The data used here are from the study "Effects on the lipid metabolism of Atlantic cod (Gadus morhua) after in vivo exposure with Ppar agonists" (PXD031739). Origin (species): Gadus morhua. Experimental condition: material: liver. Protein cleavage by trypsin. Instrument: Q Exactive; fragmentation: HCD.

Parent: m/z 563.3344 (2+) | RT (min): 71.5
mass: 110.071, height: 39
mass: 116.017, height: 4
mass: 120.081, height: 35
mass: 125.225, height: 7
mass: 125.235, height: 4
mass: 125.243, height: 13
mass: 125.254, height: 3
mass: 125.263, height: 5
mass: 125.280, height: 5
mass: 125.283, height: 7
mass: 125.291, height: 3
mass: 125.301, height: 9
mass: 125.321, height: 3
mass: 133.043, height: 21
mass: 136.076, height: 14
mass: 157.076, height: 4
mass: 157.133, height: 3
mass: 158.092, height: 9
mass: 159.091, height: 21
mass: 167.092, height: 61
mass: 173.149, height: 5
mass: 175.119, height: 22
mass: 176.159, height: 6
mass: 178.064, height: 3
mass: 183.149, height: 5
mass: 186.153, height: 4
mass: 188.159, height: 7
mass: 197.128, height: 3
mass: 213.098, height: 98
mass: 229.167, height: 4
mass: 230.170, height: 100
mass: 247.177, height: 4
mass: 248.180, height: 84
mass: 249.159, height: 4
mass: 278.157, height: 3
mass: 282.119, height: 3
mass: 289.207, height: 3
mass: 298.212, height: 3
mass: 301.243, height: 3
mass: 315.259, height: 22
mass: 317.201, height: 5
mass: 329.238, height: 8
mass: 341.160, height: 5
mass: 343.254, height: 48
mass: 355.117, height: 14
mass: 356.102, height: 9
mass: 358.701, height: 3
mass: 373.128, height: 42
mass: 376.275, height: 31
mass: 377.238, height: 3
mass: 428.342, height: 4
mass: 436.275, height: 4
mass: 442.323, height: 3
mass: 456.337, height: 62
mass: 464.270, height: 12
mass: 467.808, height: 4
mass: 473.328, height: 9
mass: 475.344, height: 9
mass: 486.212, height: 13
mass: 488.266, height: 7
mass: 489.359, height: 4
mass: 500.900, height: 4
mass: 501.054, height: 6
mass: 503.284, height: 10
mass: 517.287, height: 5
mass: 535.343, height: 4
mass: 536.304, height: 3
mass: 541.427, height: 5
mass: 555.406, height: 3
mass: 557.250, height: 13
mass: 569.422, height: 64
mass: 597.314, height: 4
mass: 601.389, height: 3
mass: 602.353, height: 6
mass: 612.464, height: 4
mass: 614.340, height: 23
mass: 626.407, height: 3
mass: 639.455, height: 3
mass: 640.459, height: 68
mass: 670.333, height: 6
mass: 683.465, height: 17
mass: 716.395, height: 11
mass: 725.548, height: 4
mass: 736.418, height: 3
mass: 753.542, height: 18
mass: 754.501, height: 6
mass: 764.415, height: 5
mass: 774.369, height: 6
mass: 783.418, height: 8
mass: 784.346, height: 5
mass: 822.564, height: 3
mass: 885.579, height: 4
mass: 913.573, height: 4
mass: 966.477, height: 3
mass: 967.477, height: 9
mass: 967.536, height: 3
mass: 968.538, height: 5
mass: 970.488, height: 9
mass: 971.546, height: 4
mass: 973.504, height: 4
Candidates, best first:
1. (+229.16)-LLLALC(+57.02)H(+57.02) [90%]
PTMs: a TMT 6/10/11-plex tag on the N-terminus, carbamidomethylation on C6 and carbamidomethylation on H7
Formula: C48[13C]4H89N12[15N]O12S
Explained intensity: 50%
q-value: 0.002
Protein: Annexin (anxa13, A0A8C4ZML9)
Protein's organism: Gadus morhua
Order not fixed by the main ion series: none
Peaks accounted for: 110.07 = immonium H; 133.04 = immonium C(cam); 213.10 = y1; 230.17 = tag ion; 298.21 = int LLA; 315.26 = a1; 343.25 = b1; 355.12 = y2-H2O; 373.13 = y2; 428.34 = a2; 456.34 = b2; 486.21 = y3; 541.43 = a3; 557.25 = y4; 569.42 = b3; 612.46 = a4; 640.46 = b4; 670.33 = y5; 725.55 = a5; 753.54 = b5; 783.42 = y6; 885.58 = a6; 913.57 = b6